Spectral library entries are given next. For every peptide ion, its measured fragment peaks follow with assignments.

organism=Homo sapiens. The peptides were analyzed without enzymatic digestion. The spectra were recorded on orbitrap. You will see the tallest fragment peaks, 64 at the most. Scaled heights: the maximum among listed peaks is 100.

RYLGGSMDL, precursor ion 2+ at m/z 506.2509
70.065 12
72.082 30
74.061 7
84.045 3
84.081 7
86.097 77 immonium L/I
87.055 2
88.040 10 immonium D
102.055 2
104.053 37 immonium M
110.071 4
120.081 22
129.102 10
132.102 51 y1
136.076 15 immonium Y
138.054 3
141.102 3
143.081 2
157.096 3
165.055 4
166.086 15
182.081 9
183.113 4
185.092 4
187.107 5
191.084 2 internal SM-CO
198.087 2
201.123 19
212.091 8
218.098 3
219.080 6 internal SM
229.118 8 y2-H2O
247.076 11 internal MD
247.129 41 y2
320.173 4 b2
333.122 3 internal GGSM
334.109 3 internal SMD
405.262 5 a3
414.198 2
433.256 12 b3
490.280 6 b4
519.302 2 a5
547.298 16 b5
589.309 4
606.336 17 a6
616.319 21 b6-H2O
634.330 75 b6
671.363 7
689.375 2
707.367 2
719.363 2
720.354 3
728.296 7
735.354 2
737.375 69 a7
746.312 3
747.346 2
765.371 36 b7
791.383 2
808.413 11
809.404 2
863.374 7 b8-NH3
880.396 100 b8
897.518 5
ID confidence: 0.99

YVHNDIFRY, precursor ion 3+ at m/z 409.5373
86.094 89 immonium L/I
87.056 4 immonium N
91.055 8
99.092 52
101.071 15
102.055 7
107.049 11
110.072 28 immonium H
120.057 11
120.081 41 immonium F
129.102 11
132.102 23
136.076 100 immonium Y
141.113 12
147.044 11
164.047 9
166.086 6
182.081 8 y1
195.149 5
197.128 7
212.175 19
220.107 4
235.144 6 a2
237.091 12
237.134 11 internal VH
243.133 8
246.124 5
247.107 15
269.186 11
287.149 9
304.177 4 internal FR
307.181 5
322.188 19
331.113 6
332.091 5
338.181 10 y2
345.189 6
349.168 4
350.195 4
357.682 5
367.137 15 internal HND
367.270 67
400.197 13 b3
459.767 5
466.201 7 internal VHND
474.271 4
485.251 76 y3
504.678 5
533.728 5
598.335 13 y4
612.240 5 b5-NH3
627.384 6
629.268 30 b5
674.402 3
684.398 13
689.373 8
713.362 5 y5
806.437 16
827.400 27 y6
919.517 54
964.461 28 y7
1048.573 6
1075.571 16
1226.582 26
ID confidence: 0.99

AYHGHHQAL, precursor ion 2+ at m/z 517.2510
84.045 14 immonium Q-NH3
84.082 9
86.097 9 immonium L/I
101.071 26 immonium Q
107.049 5
110.071 100 immonium H
129.103 13
132.102 17 y1
136.076 49 immonium Y
195.087 5 internal HG
200.103 5 internal QA
203.139 7 y2
207.112 33 a2
228.113 7
235.107 10 b2
243.620 8
266.124 14 internal HQ
275.123 6 internal HH
291.164 5
301.128 8 internal YH
313.187 16 y3-H2O
314.135 18
319.145 3
325.648 3
331.197 4 y3
332.146 8 internal HGH
352.156 6 b6^2
354.155 20 b3-H2O
372.166 23 b3
380.664 6
429.189 11 b4
433.216 6
437.707 3
441.209 3
452.202 7
468.255 16 y4
469.204 10 internal HGHH
472.222 3
481.732 6 y8^2
486.225 3
489.203 5
502.015 3
531.242 3
538.254 10 a5
566.248 16 b5
569.269 10
597.261 53
627.296 3
645.308 5 y6-NH3
662.334 20 y6
668.287 38
675.310 33 a6
686.305 6
703.304 37 b6
720.330 42
782.367 18 y7-NH3
799.389 60 y7
803.370 23 a7
813.351 12 b7-H2O
831.363 82 b7
885.380 6 b8-NH3
902.394 24 b8
919.402 12
1016.464 9
ID confidence: 0.99